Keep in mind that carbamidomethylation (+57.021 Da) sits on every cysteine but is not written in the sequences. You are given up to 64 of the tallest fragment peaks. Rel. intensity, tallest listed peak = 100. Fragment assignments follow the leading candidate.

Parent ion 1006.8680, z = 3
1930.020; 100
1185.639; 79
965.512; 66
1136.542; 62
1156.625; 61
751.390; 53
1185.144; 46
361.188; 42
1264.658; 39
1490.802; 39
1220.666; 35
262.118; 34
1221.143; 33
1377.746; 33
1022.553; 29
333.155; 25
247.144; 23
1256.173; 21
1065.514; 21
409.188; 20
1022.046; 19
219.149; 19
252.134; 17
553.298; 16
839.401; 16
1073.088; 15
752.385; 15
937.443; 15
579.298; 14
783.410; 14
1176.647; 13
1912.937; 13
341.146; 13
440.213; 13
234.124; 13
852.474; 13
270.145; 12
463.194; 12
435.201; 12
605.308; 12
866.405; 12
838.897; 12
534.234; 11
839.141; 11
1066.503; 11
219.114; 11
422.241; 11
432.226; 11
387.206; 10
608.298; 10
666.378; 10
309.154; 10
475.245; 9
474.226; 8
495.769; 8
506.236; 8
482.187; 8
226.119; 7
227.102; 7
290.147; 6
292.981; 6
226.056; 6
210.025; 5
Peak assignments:
int FA	219.114
a2	219.149
int AGP	226.119
int PE	227.102
int FN-CO	234.124
b2	247.144
int PAT-H2O	252.134
int FN	262.118
int PAT	270.145
int NFA	333.155
int PEN	341.146
b3	361.188
int FNF	409.188
int PENV	440.213
y3	475.245
int PENVL	553.298
b5	579.298
int PENVLL	666.378
y5	751.390
y14 2+	852.474
y6	866.405
y7	937.443
y16 2+	965.512
y17 2+	1022.046
y17 2+ iso1	1022.553
y8	1065.514
y9	1136.542
y20 2+	1156.625
y21 2+	1185.144
y21 2+ iso1	1185.639
y22 2+	1220.666
y23 2+	1256.173
y10	1264.658
y11	1377.746
y12	1490.802
y16	1930.020
Likeliest peptide: VFNFAAGPATLPENVLLKAQADLYNWR (99%)
Modified residues: none; Calculated monoisotopic mass: 3017.5763 Da; Share of listed intensity explained: 77%; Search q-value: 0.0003; Observed mass: 3017.582 Da

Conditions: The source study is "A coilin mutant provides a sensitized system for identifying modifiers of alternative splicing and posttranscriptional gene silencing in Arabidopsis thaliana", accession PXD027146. Species: Arabidopsis thaliana. Conditions of this sample: strain: Col-0; material: seedlings; time: 2 weeks old. Proteins were subjected to digestion with trypsin. Instrument: Q Exactive, HCD.